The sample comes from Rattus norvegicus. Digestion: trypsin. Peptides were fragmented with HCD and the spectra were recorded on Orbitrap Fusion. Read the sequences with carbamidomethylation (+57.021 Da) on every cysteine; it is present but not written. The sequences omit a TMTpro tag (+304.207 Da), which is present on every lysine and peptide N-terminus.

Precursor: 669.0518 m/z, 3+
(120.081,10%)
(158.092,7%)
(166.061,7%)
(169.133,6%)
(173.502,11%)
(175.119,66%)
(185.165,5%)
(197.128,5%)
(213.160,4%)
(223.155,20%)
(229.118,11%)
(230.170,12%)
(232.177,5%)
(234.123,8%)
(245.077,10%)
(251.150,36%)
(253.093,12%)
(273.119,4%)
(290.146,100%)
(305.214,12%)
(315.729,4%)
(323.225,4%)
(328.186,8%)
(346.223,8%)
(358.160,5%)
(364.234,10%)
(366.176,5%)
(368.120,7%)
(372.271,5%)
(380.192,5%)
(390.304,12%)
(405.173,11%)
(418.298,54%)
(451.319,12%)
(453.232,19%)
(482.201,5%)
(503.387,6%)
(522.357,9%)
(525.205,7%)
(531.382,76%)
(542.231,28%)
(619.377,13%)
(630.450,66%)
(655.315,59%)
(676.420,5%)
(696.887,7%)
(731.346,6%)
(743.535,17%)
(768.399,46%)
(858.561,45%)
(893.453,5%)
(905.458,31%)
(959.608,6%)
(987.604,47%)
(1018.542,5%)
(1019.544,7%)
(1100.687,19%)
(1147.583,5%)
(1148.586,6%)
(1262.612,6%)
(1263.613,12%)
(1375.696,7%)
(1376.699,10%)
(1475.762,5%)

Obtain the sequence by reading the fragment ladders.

Precursor m/z 669.0518, charge 3+, neutral mass 2004.134 Da.

With water plus a proton (19.018) as the starting point, the y ladder from the C-terminus reads:
y1 175.119: +156.101 = R
y2 290.146: +115.027 = D
y3 405.173: +115.027 = D
y4 542.231: +137.058 = H
y5 655.315: +113.084 = L/I
y6 768.399: +113.084 = L/I
y7 905.458: +137.059 = H
y8 1018.542: +113.084 = L/I
y9 1147.583: +129.041 = E
y10 1262.612: +115.029 = D
y11 1375.696: +113.084 = L/I
From: last y ion; to: whole peptide (MH+); difference: 629.44 = a stretch of undetermined residues

With a proton (1.007) as the starting point, the b ladder from the N-terminus reads:
b1 418.298: +417.291 = L/I with the terminal +304.21
b2 531.382: +113.084 = L/I
b3 630.450: +99.068 = V
b4 743.535: +113.085 = L/I
b5 858.561: +115.026 = D
b6 987.604: +129.043 = E
b7 1100.687: +113.083 = L/I

It matches LIVLDEIHLLHDDR, which is 2004.133 Da by calculation. The steps do not tell L from I, so the letters chosen there are not shown by the ladders.

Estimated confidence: secure, 99%
Peak labels:
158.09: y1-NH3
175.12: y1
185.17: int. IV-CO
213.16: int. IV
223.16: int. IH-CO
229.12: int. LD
245.08: int. DE
251.15: int. IH
253.09: int. HD
273.12: y2-NH3
290.15: y2
305.21: whole tag
328.19: int. VLD
358.16: int. LDE
364.23: int. IHL
366.18: int. LHD
368.12: int. HDD
380.19: int. EIH
390.30: a1
405.17: y3
418.30: b1
453.23: y7++
503.39: a2
525.21: y4-NH3
531.38: b2
542.23: y4
619.38: b8++
630.45: b3
655.32: y5
743.54: b4
768.40: y6
858.56: b5
905.46: y7
959.61: a6
987.60: b6
1018.54: y8
1019.54: y8 iso1
1100.69: b7
1147.58: y9
1148.59: y9 iso1
1262.61: y10
1375.70: y11
1376.70: y11 iso1